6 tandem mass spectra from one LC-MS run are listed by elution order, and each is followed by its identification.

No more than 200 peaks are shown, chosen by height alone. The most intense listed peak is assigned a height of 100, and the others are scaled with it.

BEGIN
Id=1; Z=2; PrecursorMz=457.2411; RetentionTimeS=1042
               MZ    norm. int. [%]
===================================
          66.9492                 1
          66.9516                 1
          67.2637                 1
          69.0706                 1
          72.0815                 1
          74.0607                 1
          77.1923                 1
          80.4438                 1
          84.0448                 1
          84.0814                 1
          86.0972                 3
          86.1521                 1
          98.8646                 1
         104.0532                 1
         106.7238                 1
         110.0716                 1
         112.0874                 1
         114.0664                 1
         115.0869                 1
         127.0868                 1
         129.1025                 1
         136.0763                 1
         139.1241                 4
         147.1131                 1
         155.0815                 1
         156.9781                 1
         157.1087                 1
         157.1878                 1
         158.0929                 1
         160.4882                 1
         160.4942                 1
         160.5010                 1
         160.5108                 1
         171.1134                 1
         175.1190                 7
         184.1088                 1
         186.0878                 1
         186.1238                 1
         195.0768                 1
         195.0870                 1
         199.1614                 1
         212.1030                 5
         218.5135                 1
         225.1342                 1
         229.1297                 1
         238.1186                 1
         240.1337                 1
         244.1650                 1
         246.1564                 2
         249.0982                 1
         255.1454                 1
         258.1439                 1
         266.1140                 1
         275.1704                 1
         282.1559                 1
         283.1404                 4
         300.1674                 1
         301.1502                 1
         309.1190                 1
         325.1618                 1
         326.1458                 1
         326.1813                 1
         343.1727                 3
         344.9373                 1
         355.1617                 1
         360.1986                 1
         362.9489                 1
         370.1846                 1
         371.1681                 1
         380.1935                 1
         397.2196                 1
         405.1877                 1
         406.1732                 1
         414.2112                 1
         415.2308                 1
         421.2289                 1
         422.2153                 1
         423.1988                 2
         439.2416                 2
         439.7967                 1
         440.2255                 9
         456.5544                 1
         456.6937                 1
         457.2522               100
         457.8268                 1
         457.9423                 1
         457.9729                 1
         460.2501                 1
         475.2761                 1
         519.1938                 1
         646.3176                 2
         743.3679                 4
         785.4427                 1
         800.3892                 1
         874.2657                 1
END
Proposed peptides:
1) IGPGEANQK 90%
Error: +1.3 ppm
Precursor neutral mass: 912.468 Da
Labelled peaks:
* 147.1131 = y1+
* 275.1704 = y2+
* 460.2501 = y4+
* 646.3176 = y6+
* 743.3679 = y7+
* 800.3892 = y8+
* 171.1134 = b2+
* 129.1025 = y1-H2O+
* 258.1439 = y2-NH3+
* 84.0448 = imm(E-H2O)
* 84.0814 = imm(K-NH3)
* 86.0972 = imm(L/I)

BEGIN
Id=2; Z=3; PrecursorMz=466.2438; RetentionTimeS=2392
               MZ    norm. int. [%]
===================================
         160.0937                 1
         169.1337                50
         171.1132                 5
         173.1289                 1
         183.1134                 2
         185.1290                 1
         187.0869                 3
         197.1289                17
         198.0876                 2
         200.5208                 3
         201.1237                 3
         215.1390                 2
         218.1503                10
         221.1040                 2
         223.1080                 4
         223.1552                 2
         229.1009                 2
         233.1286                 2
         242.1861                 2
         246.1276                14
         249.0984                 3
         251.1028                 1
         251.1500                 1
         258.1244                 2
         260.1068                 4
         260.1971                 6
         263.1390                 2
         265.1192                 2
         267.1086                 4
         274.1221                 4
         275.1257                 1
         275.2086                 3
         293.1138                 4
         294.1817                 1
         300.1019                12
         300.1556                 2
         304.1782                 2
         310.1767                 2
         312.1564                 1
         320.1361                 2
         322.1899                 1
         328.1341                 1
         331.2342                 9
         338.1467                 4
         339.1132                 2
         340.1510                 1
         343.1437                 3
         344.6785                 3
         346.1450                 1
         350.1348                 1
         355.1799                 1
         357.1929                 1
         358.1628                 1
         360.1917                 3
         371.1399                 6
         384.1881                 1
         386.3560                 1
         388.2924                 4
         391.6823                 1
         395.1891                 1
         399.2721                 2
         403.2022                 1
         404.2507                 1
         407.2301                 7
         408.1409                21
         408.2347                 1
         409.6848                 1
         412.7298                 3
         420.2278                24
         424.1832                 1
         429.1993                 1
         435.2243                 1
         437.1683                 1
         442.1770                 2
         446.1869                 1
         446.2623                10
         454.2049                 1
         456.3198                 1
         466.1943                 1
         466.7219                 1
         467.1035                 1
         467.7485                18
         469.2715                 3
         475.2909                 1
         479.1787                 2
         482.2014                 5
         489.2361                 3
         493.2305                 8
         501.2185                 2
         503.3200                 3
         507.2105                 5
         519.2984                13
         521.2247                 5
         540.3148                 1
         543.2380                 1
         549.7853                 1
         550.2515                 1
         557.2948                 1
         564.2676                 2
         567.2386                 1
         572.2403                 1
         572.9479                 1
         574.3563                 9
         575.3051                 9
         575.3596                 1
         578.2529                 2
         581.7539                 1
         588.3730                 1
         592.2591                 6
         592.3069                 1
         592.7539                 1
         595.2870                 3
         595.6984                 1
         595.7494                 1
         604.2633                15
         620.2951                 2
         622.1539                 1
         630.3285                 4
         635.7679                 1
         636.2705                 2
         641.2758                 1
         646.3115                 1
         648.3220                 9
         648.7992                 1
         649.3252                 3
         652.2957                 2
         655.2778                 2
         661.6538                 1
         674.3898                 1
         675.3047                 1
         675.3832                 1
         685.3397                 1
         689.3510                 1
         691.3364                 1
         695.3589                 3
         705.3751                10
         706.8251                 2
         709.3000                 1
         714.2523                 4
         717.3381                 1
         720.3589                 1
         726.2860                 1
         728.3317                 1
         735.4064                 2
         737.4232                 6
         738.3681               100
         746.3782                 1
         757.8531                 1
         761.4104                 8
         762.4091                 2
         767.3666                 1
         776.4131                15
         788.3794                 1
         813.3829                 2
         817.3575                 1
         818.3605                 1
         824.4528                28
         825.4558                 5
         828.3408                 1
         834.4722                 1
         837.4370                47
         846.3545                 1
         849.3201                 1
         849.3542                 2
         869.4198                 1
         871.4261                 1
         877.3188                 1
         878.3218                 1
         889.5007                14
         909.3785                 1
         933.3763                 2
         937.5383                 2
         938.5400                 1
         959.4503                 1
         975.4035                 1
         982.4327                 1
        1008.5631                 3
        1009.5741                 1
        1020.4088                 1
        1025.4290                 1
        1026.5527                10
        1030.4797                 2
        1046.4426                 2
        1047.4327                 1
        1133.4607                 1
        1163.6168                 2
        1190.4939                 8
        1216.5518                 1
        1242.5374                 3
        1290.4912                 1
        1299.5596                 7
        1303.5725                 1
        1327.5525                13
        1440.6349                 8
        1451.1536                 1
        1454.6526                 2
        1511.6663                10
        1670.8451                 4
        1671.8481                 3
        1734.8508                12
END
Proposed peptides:
1) EGMAAISYADIKK 90%
Error: +2.0 ppm
Precursor neutral mass: 1395.710 Da
Labelled peaks:
* 275.2086 = y2+
* 388.2924 = y3+
* 503.3200 = y4+
* 574.3563 = y5+
* 737.4232 = y6+
* 824.4528 = y7+
* 412.7298 = y7++
* 937.5383 = y8+
* 469.2715 = y8++
* 540.3148 = y10++
* 300.1019 = b3-H2O+
* 371.1399 = b4-H2O+
* 442.1770 = b5-H2O+
* 575.3596 = y5+ iso1
* 825.4558 = y7+ iso1
* 938.5400 = y8+ iso1
Apparently also in the isolation window: IGSAEHPM(ox)TPEHHIAWVC(cam)LK, 5+, precursor 466.63. Ions: b2+ 171.1132, y2+ 260.1971, y3+ 420.2278, y4+ 519.2984, b6+ 595.2870, y5+ 705.3751, y6+ 776.4131, y7+ 889.5007, y8+ 1026.5527, y9+ 1163.6168, b12+ 1303.5725, b13+ 1440.6349, y14+ 1734.8508

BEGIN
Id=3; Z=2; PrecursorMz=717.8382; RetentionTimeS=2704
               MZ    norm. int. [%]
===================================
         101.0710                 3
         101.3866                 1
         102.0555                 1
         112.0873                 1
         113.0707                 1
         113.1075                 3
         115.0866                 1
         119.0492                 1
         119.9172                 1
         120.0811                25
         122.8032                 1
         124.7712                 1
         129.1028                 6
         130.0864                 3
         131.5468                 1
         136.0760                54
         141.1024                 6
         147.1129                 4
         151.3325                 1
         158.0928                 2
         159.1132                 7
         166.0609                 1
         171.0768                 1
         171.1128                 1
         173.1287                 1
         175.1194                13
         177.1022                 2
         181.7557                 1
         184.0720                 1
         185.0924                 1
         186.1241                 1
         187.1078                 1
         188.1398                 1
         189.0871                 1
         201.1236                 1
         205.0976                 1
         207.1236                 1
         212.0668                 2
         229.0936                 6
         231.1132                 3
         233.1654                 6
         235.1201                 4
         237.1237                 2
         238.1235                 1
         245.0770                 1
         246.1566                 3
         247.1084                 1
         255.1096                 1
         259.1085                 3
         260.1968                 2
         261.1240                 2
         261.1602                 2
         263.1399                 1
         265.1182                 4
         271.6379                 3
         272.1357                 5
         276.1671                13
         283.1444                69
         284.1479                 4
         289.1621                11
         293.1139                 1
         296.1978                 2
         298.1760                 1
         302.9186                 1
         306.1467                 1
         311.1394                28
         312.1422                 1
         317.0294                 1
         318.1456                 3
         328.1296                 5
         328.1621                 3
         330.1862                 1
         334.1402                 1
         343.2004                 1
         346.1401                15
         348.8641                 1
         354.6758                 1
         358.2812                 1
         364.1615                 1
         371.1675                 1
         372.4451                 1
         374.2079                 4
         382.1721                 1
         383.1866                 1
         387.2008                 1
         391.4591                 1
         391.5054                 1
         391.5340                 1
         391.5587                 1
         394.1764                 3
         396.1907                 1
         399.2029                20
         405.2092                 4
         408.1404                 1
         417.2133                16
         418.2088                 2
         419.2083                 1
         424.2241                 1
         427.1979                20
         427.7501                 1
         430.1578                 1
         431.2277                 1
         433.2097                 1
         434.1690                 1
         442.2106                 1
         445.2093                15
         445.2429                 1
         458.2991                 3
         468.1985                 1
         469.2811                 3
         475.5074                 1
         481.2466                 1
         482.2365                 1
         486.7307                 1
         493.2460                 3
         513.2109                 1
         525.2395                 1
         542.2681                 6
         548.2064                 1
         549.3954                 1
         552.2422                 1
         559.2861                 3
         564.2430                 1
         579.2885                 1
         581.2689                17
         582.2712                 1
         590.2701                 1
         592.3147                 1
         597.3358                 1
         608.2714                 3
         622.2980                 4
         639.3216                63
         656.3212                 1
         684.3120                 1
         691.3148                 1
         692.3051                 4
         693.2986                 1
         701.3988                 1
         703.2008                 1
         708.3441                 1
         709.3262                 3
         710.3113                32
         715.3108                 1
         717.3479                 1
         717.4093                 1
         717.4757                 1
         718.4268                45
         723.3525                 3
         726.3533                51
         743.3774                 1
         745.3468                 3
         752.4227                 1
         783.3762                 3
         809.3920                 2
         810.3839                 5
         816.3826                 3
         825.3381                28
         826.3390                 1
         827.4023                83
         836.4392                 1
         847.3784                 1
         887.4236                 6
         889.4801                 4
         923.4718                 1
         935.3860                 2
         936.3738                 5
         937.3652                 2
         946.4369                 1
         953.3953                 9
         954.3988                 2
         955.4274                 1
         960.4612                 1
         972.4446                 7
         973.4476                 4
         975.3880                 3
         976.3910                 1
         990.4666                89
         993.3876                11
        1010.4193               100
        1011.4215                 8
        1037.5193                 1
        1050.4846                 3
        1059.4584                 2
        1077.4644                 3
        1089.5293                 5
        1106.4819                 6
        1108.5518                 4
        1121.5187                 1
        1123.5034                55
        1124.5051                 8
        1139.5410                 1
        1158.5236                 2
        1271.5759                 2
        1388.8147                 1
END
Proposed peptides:
1) (pyro)-QFSVYTSPHETR 99%
Error: +3.0 ppm
Precursor neutral mass: 1433.662 Da
Labelled peaks:
* 175.1194 = y1+
* 276.1671 = y2+
* 405.2092 = y3+
* 542.2681 = y4+
* 639.3216 = y5+
* 726.3533 = y6+
* 827.4023 = y7+
* 990.4666 = y8+
* 1089.5293 = y9+
* 259.1085 = b2+
* 346.1401 = b3+
* 445.2093 = b4+
* 608.2714 = b5+
* 709.3262 = b6+
* 158.0928 = y1-NH3+
* 387.2008 = y3-H2O+
* 525.2395 = y4-NH3+
* 622.2980 = y5-NH3+
* 708.3441 = y6-H2O+
* 354.6758 = y6-H2O++
* 809.3920 = y7-H2O+
* 486.7307 = y8-H2O++
* 328.1296 = b3-H2O+
* 427.1979 = b4-H2O+
* 691.3148 = b6-H2O+
* 231.1132 = a2+
* 318.1456 = a3+
* 417.2133 = a4+
* 159.1132 = internal SV-CO
* 171.0768 = internal TS-H2O
* 185.0924 = internal SP
* 187.1078 = internal SV
* 189.0871 = internal TS
* 207.1236 = internal PH-CO
* 235.1201 = internal PH
* 237.1237 = internal YT-CO
* 247.1084 = internal YT-H2O
* 263.1399 = internal VY
* 265.1182 = internal YT
* 364.1615 = internal PHE
* 101.0710 = imm(Q)
* 102.0555 = imm(E)
* 112.0873 = imm(R-NH3)
* 120.0811 = imm(F)
* 136.0760 = imm(Y)
Apparently also in the isolation window: NNVANSLMVVC(cam)SK, 2+, precursor 718.36. Ions: y1+ 147.1129, b2+ 229.0936, b3+ 328.1621, y3+ 394.1764, y4+ 493.2460, y5+ 592.3147, y6+ 723.3525, y7+ 836.4392, y8+ 923.4718, y9+ 1037.5193, y10+ 1108.5518

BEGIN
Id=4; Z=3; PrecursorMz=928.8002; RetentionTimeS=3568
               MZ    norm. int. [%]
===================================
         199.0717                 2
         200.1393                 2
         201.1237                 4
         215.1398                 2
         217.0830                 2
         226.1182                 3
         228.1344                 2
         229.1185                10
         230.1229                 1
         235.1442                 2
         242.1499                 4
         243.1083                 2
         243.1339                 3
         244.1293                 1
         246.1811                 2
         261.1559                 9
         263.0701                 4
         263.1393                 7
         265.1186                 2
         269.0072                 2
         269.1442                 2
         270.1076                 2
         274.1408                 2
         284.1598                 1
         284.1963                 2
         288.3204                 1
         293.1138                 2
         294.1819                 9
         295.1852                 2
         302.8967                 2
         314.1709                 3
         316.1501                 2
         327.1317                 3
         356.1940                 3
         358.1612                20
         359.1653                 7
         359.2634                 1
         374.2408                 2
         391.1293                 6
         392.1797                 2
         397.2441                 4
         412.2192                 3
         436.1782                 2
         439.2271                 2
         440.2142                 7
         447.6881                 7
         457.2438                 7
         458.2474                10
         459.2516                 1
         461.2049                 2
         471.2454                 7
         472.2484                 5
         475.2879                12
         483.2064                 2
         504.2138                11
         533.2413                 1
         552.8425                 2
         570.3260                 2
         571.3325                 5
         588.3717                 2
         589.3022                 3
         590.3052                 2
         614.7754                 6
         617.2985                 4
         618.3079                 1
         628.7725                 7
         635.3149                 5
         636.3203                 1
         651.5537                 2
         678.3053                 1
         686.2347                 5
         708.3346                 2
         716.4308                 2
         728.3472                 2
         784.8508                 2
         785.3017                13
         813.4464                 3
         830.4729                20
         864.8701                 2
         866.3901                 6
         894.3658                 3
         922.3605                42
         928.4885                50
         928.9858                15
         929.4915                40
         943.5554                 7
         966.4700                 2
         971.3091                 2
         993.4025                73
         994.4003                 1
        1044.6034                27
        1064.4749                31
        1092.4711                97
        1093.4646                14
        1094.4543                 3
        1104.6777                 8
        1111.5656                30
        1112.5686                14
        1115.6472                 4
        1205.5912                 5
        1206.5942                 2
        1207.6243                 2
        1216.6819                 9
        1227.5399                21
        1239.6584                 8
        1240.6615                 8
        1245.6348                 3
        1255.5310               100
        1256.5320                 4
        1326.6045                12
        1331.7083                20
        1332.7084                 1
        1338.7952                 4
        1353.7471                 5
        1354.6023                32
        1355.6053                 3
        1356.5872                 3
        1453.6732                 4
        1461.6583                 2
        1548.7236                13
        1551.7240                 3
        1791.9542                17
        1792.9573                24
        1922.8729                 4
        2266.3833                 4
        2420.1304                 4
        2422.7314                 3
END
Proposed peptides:
1) (pyro)-QYNC(cam)HVHAVYVVDTATINQLTLNK 99%
Error: +3.1 ppm
Precursor neutral mass: 2783.379 Da
Labelled peaks:
* 261.1559 = y2+
* 374.2408 = y3+
* 475.2879 = y4+
* 588.3717 = y5+
* 716.4308 = y6+
* 830.4729 = y7+
* 943.5554 = y8+
* 1044.6034 = y9+
* 1115.6472 = y10+
* 1216.6819 = y11+
* 1331.7083 = y12+
* 686.2347 = b5+
* 785.3017 = b6+
* 922.3605 = b7+
* 993.4025 = b8+
* 1092.4711 = b9+
* 1255.5310 = b10+
* 1354.6023 = b11+
* 1453.6732 = b12+
* 784.8508 = b13++
* 244.1293 = y2-NH3+
* 813.4464 = y7-NH3+
* 894.3658 = a7+
* 1064.4749 = a9+
* 1227.5399 = a10+
* 1326.6045 = a11+
* 199.0717 = internal DT-H2O
* 200.1393 = internal IN-CO
* 215.1398 = internal TI
* 217.0830 = internal DT
* 228.1344 = internal IN
* 235.1442 = internal VY-CO
* 242.1499 = internal QL
* 243.1083 = internal NQ
* 263.1393 = internal VY
* 274.1408 = internal TAT
* 314.1709 = internal VVD
* 316.1501 = internal VDT
* 356.1940 = internal INQ
* 457.2438 = internal TINQ
* 994.4003 = b8+ iso1
* 1256.5320 = b10+ iso1
* 1332.7084 = y12+ iso1
* 1355.6053 = b11+ iso1
Apparently also in the isolation window: DM(ox)AGLLKPYEAYELVK, 2+, precursor 928.48. Ions: y2+ 246.1811, b2+ 263.0701, y3+ 359.2634, b4+ 391.1293, b5+ 504.2138, b6+ 617.2985, y9+ 1111.5656, b11+ 1205.5912, y10+ 1239.6584

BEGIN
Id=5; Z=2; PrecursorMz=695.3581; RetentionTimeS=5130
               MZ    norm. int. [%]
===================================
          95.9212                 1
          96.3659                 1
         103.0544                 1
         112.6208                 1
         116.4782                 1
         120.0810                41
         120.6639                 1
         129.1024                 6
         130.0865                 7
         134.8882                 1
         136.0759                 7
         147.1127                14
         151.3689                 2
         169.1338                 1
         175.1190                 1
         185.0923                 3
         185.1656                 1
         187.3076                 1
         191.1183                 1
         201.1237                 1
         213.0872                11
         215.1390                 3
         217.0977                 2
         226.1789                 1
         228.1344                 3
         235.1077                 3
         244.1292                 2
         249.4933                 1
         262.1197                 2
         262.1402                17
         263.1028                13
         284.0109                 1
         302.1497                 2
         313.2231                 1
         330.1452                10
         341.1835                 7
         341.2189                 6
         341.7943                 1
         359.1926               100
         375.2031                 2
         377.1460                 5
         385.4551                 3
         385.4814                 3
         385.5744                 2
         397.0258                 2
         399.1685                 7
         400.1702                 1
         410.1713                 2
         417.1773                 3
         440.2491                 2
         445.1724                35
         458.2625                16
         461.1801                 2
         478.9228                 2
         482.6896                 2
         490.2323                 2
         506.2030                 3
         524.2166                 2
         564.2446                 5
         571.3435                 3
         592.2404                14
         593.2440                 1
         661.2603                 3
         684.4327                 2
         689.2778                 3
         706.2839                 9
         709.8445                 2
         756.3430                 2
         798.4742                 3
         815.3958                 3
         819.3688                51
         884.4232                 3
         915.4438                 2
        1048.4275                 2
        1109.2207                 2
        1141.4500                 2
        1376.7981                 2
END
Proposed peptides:
1) (pyro)-QAFDFNLLVPDK 99%
Error: +2.9 ppm
Precursor neutral mass: 1388.702 Da
Labelled peaks:
* 147.1127 = y1+
* 262.1402 = y2+
* 359.1926 = y3+
* 458.2625 = y4+
* 571.3435 = y5+
* 684.4327 = y6+
* 798.4742 = y7+
* 330.1452 = b3+
* 445.1724 = b4+
* 592.2404 = b5+
* 706.2839 = b6+
* 819.3688 = b7+
* 129.1024 = y1-H2O+
* 130.0865 = y1-NH3+
* 244.1292 = y2-H2O+
* 341.1835 = y3-H2O+
* 440.2491 = y4-H2O+
* 302.1497 = a3+
* 417.1773 = a4+
* 564.2446 = a5+
* 185.0923 = internal PD-CO
* 213.0872 = internal PD
* 228.1344 = internal NL
* 235.1077 = internal FD-CO
* 262.1197 = internal FN
* 263.1028 = internal FD
* 341.2189 = internal NLL
* 375.2031 = internal FNL
* 377.1460 = internal DFN
* 410.1713 = internal FDF
* 490.2323 = internal DFNL
* 524.2166 = internal FDFN
* 120.0810 = imm(F)
* 593.2440 = b5+ iso1

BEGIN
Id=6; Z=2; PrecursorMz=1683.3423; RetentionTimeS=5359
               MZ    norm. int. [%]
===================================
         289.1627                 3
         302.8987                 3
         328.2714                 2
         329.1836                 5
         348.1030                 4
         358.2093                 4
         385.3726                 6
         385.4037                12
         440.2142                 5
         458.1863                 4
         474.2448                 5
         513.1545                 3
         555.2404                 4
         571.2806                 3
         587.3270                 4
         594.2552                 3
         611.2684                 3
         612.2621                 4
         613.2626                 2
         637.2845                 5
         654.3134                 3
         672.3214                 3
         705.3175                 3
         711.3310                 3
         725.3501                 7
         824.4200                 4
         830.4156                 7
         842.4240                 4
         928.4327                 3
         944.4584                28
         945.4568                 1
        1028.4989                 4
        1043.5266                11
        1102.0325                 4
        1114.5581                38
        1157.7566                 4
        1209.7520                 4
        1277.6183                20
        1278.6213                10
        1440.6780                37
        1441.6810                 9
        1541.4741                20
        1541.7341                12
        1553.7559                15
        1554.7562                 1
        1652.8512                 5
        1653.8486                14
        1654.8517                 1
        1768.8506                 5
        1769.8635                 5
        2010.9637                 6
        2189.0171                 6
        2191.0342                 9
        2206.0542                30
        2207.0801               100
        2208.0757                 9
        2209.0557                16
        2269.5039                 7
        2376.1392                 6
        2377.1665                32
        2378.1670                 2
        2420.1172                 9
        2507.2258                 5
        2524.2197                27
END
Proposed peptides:
1) TINLDDAVFGLPVNEDVIYYAVNNELANNR 99%
Error: +3.7 ppm
Precursor neutral mass: 3364.670 Da
Labelled peaks:
* 289.1627 = y2+
* 474.2448 = y4+
* 587.3270 = y5+
* 830.4156 = y7+
* 944.4584 = y8+
* 1043.5266 = y9+
* 1114.5581 = y10+
* 1277.6183 = y11+
* 1440.6780 = y12+
* 1553.7559 = y13+
* 1652.8512 = y14+
* 2010.9637 = y17+
* 2207.0801 = y19+
* 2377.1665 = y21+
* 2524.2197 = y22+
* 329.1836 = b3+
* 672.3214 = b6+
* 842.4240 = b8+
* 2507.2258 = y22-NH3+
* 654.3134 = b6-H2O+
* 725.3501 = b7-H2O+
* 824.4200 = b8-H2O+
* 1028.4989 = b10-H2O+
* 440.2142 = internal PVNE
* 458.1863 = internal NLDD
* 555.2404 = internal PVNED
* 945.4568 = y8+ iso1
* 1278.6213 = y11+ iso1
* 1441.6810 = y12+ iso1
* 1554.7562 = y13+ iso1
* 2208.0757 = y19+ iso1
* 2378.1670 = y21+ iso1

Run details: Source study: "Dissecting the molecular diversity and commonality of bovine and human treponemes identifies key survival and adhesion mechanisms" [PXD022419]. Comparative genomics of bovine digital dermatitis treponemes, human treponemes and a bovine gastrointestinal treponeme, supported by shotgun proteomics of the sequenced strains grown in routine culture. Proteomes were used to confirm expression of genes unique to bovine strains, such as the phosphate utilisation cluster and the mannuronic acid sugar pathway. Sample details: organism: Treponema phagedenis; material: cell pellet. The protease here was trypsin. Run on Q Exactive.